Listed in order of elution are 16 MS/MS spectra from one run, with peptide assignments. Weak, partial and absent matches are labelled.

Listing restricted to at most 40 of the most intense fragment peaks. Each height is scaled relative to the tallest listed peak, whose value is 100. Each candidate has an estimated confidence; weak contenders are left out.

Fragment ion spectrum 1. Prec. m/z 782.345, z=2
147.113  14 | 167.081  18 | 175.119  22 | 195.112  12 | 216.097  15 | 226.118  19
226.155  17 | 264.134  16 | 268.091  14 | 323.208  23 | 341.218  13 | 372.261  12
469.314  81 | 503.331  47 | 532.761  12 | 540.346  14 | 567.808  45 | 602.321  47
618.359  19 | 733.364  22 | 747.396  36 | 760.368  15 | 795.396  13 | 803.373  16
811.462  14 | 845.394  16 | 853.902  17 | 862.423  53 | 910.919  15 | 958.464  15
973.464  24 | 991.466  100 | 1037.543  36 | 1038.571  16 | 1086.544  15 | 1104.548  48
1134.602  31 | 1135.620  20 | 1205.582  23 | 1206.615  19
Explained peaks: 147.113 is y(1); 372.261 is y(3); 469.314 is y(4); 540.346 is y(5); 811.462 is y(8); 1037.543 is y(10); 1134.602 is y(11); 567.808 is y(11)(2+); 602.321 is y(12)-H3PO4(2+); 733.364 is parent-H3PO4(2+); 323.208 is PPK internal
Ranked matches:
1. DM(ox)S(ph)PPEGDVAPPKK 99%

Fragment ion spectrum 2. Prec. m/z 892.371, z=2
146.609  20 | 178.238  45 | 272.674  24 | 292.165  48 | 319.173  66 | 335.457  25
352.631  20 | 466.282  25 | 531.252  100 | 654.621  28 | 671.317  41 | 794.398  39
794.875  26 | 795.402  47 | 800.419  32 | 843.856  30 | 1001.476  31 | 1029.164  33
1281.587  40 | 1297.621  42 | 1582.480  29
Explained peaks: 319.173 is y(3); 531.252 is y(5); 292.165 is b(2); 671.317 is y(7)-H3PO4
Ranked matches:
1. YKNSLET(ph)VGT(ph)PDSGR 50%
2. YKNS(ph)LETVGT(ph)PDSGR 35%
Too few site-determining ions to place the modification firmly.

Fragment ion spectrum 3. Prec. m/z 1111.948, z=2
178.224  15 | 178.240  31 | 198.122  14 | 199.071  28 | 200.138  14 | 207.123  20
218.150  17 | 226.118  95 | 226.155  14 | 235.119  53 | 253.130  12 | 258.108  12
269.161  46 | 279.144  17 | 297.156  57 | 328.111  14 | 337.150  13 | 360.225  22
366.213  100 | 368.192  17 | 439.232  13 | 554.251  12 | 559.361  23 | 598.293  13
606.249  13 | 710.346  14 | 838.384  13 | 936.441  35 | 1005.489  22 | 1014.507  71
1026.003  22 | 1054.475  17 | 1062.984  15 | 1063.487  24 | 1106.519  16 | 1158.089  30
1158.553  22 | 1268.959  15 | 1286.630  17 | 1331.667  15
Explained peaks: 269.161 is y(2); 366.213 is y(3); 710.346 is y(7); 936.441 is y(9); 1106.519 is y(11)-H3PO4; 226.118 is GAP internal; 258.108 is EGA internal
Ranked matches:
1. AEDSYTSQHTS(ph)PESEGAPHL 55%
2. AEDSYTSQHT(ph)SPESEGAPHL 30%
Too few site-determining ions to place the modification firmly.

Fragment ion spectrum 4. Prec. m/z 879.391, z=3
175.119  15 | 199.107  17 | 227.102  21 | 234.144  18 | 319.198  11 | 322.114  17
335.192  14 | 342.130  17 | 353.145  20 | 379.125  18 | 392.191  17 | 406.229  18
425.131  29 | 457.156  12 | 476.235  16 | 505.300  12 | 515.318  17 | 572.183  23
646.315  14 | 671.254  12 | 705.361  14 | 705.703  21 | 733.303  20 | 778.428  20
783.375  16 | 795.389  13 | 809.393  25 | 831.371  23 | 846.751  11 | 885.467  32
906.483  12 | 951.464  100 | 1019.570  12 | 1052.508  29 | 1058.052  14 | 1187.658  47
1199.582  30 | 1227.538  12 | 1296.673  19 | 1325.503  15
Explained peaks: 175.119 is y(1); 646.315 is y(5); 783.375 is y(6); 392.191 is y(6)(2+); 951.464 is y(8); 476.235 is y(8)(2+); 1052.508 is y(9); 1199.582 is y(10); 809.393 is b(8)-H3PO4; 733.303 is PRS(ph)PTN internal
Ranked matches:
1. NSSPRS(ph)PTNSSEIFTPAHEENVR 30%
2. NSS(ph)PRSPTNSSEIFTPAHEENVR 25%
3. NS(ph)SPRSPTNSSEIFTPAHEENVR 10%
4. NSSPRSPTNS(ph)SEIFTPAHEENVR 5%
Too few site-determining ions to place the modification firmly.

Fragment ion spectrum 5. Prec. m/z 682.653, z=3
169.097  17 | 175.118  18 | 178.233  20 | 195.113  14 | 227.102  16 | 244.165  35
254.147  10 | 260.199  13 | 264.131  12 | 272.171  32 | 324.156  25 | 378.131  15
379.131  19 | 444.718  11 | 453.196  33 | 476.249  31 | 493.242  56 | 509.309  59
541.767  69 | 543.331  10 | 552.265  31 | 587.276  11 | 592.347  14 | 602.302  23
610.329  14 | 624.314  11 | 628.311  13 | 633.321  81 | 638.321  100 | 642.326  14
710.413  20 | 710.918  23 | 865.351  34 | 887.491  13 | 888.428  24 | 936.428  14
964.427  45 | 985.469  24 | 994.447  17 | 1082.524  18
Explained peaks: 244.165 is y(2); 509.309 is y(5); 888.428 is y(8); 444.718 is y(8)(2+); 985.469 is y(9); 493.242 is y(9)(2+); 1082.524 is y(10); 541.767 is y(10)(2+); 865.351 is b(8); 964.427 is b(9); 592.347 is y(6)-H3PO4; 887.491 is y(9)-H3PO4; 936.428 is a(9); 324.156 is PEP internal; 453.196 is EPPE internal; 552.265 is PPEEV internal
Ranked matches:
1. EGPEPPEEVPPPTT(ph)PPAPK 85%

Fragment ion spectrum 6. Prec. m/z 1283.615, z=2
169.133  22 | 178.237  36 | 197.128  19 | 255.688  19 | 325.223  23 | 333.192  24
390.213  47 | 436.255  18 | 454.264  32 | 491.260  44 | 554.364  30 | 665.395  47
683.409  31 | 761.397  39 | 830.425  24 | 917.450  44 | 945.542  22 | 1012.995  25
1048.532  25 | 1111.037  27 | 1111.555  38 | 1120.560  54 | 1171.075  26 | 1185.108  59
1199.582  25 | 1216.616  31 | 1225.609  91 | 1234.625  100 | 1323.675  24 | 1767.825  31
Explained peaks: 333.192 is y(2); 390.213 is y(3); 491.260 is y(4); 761.397 is y(8); 554.364 is b(5); 683.409 is b(6); 917.450 is y(10)-H3PO4; 665.395 is b(6)-H2O; 1234.625 is parent-H3PO4(2+); 169.133 is PV-CO internal; 197.128 is PV internal; 325.223 is PVK internal; 454.264 is PVKE internal
Ranked matches:
1. KTPVKEPNSENVDISS(ph)GGGVTGWK 80%
2. KTPVKEPNSENVDIS(ph)SGGGVTGWK 5%
3. KTPVKEPNS(ph)ENVDISSGGGVTGWK 5%
Too few site-determining ions to place the modification firmly.

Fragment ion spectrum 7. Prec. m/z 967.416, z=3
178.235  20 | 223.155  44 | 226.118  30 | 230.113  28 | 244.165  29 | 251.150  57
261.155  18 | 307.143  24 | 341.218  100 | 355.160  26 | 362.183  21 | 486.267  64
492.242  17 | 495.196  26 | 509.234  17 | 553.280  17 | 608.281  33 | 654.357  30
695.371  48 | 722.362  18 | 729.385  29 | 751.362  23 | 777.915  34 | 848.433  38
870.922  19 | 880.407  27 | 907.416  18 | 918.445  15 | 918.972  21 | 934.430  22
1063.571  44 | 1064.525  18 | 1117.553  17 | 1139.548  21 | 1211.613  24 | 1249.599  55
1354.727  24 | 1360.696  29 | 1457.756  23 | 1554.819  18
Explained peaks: 261.155 is y(2); 486.267 is y(4); 654.357 is y(6); 1139.548 is y(10); 495.196 is b(5); 608.281 is b(6); 907.416 is b(9)
Ranked matches:
1. NGADHLLADAYSGHDGS(ph)PEMQPAPQNK 65%
2. NGADHLLADAY(ph)SGHDGSPEMQPAPQNK 15%
3. NGADHLLADAYS(ph)GHDGSPEMQPAPQNK 10%
Too few site-determining ions to place the modification firmly.

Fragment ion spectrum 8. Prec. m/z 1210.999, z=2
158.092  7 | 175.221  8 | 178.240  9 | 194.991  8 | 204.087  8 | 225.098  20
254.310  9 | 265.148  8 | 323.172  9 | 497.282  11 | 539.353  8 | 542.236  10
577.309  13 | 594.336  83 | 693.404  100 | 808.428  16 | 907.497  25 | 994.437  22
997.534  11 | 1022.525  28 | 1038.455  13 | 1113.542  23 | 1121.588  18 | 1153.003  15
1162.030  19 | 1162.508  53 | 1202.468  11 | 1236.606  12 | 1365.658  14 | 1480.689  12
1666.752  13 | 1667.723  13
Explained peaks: 497.282 is y(5); 594.336 is y(6); 693.404 is y(7); 808.428 is y(8); 907.497 is y(9); 1022.525 is y(10); 1121.588 is y(11); 1365.658 is y(13); 1480.689 is y(14); 1666.752 is y(16); 158.092 is y(1)-NH3; 577.309 is y(6)-NH3; 994.437 is y(19)-H3PO4(2+); 542.236 is b(5)-H3PO4; 225.098 is SH internal; 323.172 is PGPA internal
Ranked matches:
1. TFSHS(ph)DGEDEDVDVDVPGPAPR 60%
2. TFS(ph)HSDGEDEDVDVDVPGPAPR 25%
3. T(ph)FSHSDGEDEDVDVDVPGPAPR 15%
Too few site-determining ions to place the modification firmly.

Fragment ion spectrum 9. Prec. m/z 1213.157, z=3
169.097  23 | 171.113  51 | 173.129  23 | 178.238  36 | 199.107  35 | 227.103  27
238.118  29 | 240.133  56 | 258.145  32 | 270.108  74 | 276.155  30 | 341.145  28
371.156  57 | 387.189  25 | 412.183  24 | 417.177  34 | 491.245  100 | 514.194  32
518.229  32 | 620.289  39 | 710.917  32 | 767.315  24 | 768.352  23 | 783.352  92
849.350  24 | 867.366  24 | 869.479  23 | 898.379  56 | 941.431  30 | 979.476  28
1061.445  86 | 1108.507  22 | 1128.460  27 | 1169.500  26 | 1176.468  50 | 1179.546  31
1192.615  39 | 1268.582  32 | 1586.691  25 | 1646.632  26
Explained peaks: 276.155 is y(2); 491.245 is y(4); 620.289 is y(5); 783.352 is y(6); 898.379 is y(7); 1061.445 is y(8); 1176.468 is y(9); 1646.632 is y(13); 199.107 is b(2); 371.156 is b(4); 518.229 is b(5); 258.145 is y(2)-H2O; 387.189 is y(3)-NH3; 238.118 is b(3)-H2O; 171.113 is a(2); 227.103 is PE internal; 270.108 is PGD internal; 341.145 is PEN internal; 412.183 is PENA internal; 417.177 is PGDF internal
Ranked matches:
1. TPGDFNYAYQKPENAAGS(ph)PDEEDYDYESQEK 85%

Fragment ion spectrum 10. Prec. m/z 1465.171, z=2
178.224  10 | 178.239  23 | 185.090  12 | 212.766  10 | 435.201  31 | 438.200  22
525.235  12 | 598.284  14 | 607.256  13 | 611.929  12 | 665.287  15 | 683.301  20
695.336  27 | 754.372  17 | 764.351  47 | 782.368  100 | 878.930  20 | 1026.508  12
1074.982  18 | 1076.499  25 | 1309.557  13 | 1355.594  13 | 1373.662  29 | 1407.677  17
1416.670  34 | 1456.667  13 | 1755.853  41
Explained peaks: 435.201 is y(4); 607.256 is y(6); 1373.662 is y(13); 1755.853 is y(17); 185.090 is b(2); 525.235 is b(5); 683.301 is b(7); 782.368 is b(8); 665.287 is b(7)-H2O; 764.351 is b(8)-H2O; 1076.499 is b(11)-H3PO4; 754.372 is a(8); 1456.667 is parent-NH3(2+); 438.200 is PPDQ internal; 598.284 is PDQSAV internal
Ranked matches:
1. SPPDQSAVPNT(ph)PPSTPVKLEEAGDGC(cam)AK 85%

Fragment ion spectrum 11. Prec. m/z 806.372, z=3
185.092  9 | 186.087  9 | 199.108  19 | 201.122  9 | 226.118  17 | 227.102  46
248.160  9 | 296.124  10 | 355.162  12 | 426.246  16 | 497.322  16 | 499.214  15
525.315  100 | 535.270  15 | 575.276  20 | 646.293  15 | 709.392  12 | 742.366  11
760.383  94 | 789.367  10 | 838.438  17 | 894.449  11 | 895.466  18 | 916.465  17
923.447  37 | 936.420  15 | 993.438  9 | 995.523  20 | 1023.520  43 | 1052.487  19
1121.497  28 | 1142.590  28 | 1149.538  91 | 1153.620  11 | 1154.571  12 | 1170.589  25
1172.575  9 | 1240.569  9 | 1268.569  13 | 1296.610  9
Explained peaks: 248.160 is y(2); 535.270 is y(5); 760.383 is y(7); 923.447 is y(8); 1052.487 is y(9); 1149.538 is y(10); 575.276 is y(10)(2+); 1296.610 is y(11); 936.420 is b(8); 993.438 is b(9); 1121.497 is b(10); 1268.569 is b(11); 742.366 is y(7)-H2O; 426.246 is b(4)-H3PO4; 525.315 is b(5)-H3PO4; 709.392 is b(7)-H3PO4; 789.367 is b(7)-H2O; 838.438 is b(8)-H3PO4; 895.466 is b(9)-H3PO4; 1023.520 is b(10)-H3PO4; 1170.589 is b(11)-H3PO4; 1240.569 is a(11); 185.092 is PS internal; 186.087 is GQ internal; 199.108 is PE-CO internal; 201.122 is TV internal; 226.118 is PQ internal; 227.102 is PE internal; 355.162 is PQE internal; 499.214 is PSEGQ internal
Ranked matches:
1. RTVS(ph)VPSEGQFPEYPQEGTTK 80%
2. RT(ph)VSVPSEGQFPEYPQEGTTK 20%
Too few site-determining ions to place the modification firmly.

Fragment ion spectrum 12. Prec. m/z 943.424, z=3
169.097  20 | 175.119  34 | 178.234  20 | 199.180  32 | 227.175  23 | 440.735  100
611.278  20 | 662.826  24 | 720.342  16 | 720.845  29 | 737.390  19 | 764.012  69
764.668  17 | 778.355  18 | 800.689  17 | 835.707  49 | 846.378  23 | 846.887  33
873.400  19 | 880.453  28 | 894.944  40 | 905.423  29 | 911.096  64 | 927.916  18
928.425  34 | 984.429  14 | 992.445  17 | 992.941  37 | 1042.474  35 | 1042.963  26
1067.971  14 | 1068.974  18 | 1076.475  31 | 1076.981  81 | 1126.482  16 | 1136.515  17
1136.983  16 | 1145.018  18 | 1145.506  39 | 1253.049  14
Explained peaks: 175.119 is y(1); 611.278 is y(5); 440.735 is y(7)(2+); 662.826 is y(11)(2+); 720.342 is y(12)(2+); 846.378 is y(14)(2+); 927.916 is y(15)(2+); 992.445 is y(16)(2+); 227.175 is b(2); 1076.475 is y(18)-H3PO4(2+); 1145.018 is y(19)-H3PO4(2+); 199.180 is a(2); 846.887 is y(14)(2+) isotope; 928.425 is y(15)(2+) isotope; 992.941 is y(16)(2+) isotope
Ranked matches:
1. LLSQHS(ph)VEYHDDELSDLRGESYR 95%

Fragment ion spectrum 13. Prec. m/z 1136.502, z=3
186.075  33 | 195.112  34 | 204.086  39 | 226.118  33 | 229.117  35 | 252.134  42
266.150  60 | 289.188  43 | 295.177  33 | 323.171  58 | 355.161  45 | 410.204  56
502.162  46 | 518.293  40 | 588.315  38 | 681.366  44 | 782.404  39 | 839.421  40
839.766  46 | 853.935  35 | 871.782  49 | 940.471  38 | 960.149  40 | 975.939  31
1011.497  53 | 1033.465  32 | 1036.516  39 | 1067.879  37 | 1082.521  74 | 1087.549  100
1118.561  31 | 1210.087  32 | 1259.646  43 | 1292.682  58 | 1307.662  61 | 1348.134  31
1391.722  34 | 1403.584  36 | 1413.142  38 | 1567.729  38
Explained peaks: 289.188 is y(3); 518.293 is y(6); 681.366 is y(7); 782.404 is y(8); 1011.497 is y(10); 1292.682 is y(13); 1567.729 is y(15); 1082.521 is y(21)(2+); 1348.134 is y(26)(2+); 229.117 is b(2); 355.161 is b(4)-H3PO4
Ranked matches:
1. LDGS(ph)METTSEIVDSASHDC(cam)PLATQTYGTAAAK 55%
2. LDGSMETTSEIVDS(ph)ASHDC(cam)PLATQTYGTAAAK 10%
3. LDGSMETTS(ph)EIVDSASHDC(cam)PLATQTYGTAAAK 10%
4. LDGSMETTSEIVDSAS(ph)HDC(cam)PLATQTYGTAAAK 5%
Too few site-determining ions to place the modification firmly.

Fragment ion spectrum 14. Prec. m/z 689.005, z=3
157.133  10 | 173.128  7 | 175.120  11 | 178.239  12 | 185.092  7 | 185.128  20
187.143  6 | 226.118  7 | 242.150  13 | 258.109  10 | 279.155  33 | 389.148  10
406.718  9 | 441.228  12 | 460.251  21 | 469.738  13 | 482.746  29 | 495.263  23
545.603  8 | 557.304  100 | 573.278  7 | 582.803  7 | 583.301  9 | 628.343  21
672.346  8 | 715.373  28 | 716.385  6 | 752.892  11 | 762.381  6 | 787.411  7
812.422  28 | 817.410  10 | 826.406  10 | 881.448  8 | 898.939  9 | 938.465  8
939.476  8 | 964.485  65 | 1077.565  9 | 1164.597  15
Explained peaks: 175.120 is y(1); 460.251 is y(4); 557.304 is y(5); 279.155 is y(5)(2+); 628.343 is y(6); 715.373 is y(7); 812.422 is y(8); 406.718 is y(8)(2+); 185.128 is b(2); 881.448 is y(9)-H3PO4; 441.228 is y(9)-H3PO4(2+); 157.133 is a(2); 185.092 is PS internal; 242.150 is IQ internal; 258.109 is QE internal; 389.148 is QEM internal
Ranked matches:
1. LAIQEMVSLTS(ph)PSAPPTSR 85%

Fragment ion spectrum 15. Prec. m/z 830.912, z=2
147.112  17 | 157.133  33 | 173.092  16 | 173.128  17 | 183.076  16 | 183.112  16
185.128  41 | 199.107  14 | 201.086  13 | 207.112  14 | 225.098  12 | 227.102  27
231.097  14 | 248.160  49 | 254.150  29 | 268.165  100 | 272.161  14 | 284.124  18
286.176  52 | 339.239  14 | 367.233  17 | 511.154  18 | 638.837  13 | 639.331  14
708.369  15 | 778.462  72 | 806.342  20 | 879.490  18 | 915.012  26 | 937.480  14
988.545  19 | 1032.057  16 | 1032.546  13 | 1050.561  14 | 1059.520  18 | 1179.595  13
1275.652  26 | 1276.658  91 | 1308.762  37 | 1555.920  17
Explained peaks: 511.154 is y(4); 806.342 is y(7); 272.161 is b(3); 708.369 is y(7)-H3PO4; 183.112 is b(2)-H2O; 254.150 is b(3)-H2O; 367.233 is b(4)-H2O; 173.128 is a(2)
Ranked matches:
1. LSAIEIDIPVVS(ph)HST 25%
2. LSAIEIDIPVVSHS(ph)T 25%
3. LSAIEIDIPVVSHST(ph) 10%
Too few site-determining ions to place the modification firmly.

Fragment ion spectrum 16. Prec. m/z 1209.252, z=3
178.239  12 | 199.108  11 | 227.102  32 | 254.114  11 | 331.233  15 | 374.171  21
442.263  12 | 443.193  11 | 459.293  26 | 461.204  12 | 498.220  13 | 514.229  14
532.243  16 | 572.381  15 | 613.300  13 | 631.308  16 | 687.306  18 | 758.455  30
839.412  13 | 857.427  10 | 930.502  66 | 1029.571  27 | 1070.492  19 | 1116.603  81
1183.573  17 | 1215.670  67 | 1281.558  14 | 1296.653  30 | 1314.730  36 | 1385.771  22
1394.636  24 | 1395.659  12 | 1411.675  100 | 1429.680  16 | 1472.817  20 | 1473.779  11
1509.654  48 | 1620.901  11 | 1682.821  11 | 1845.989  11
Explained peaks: 331.233 is y(3); 459.293 is y(4); 572.381 is y(5); 758.455 is y(6); 930.502 is y(8); 1029.571 is y(9); 1116.603 is y(10); 1215.670 is y(11); 1314.730 is y(12); 1385.771 is y(13); 1472.817 is y(14); 1845.989 is y(17); 1281.558 is b(12); 1394.636 is b(13); 1509.654 is b(14); 442.263 is y(4)-NH3; 687.306 is b(7)-H3PO4; 1070.492 is b(11)-H3PO4; 1183.573 is b(12)-H3PO4; 1296.653 is b(13)-H3PO4; 1411.675 is b(14)-H3PO4; 1682.821 is b(17)-H3PO4; 199.108 is PE-CO internal; 227.102 is PE internal; 374.171 is PEF internal; 461.204 is SPEF internal; 498.220 is PSSPE internal; 532.243 is PEFSA internal; 631.308 is PEFSAV internal
Ranked matches:
1. TGS(ph)ESSRPNTALLDPSSPEFSAVVSVGDWLQAIK 30%
2. TGSES(ph)SRPNTALLDPSSPEFSAVVSVGDWLQAIK 30%
3. TGSESS(ph)RPNTALLDPSSPEFSAVVSVGDWLQAIK 20%
4. T(ph)GSESSRPNTALLDPSSPEFSAVVSVGDWLQAIK 15%
Too few site-determining ions to place the modification firmly.

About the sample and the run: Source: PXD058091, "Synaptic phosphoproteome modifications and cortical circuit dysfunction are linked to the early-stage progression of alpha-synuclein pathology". The sample under study is from Mus musculus. Cortex homogenized in ammonium bicarbonate with inhibitors, acetone precipitated, reduced/alkylated (iodoethanol), barocycler trypsin digestion, C18 desalting, PolyMAC phosphopeptide enrichment; nanoLC C18 160-min gradient, Orbitrap Fusion Lumos DDA HCD. Conditions of this sample: strain: C57; material: sensorimotor cortex homogenate; treatment: alpha-synuclein preformed fibrils; time: 3 months post-injection; extract: phosphopeptide enrichment (PolyMAC). Enzymatic digestion was performed using trypsin. Fragmentation by HCD; spectra measured on Orbitrap Fusion Lumos.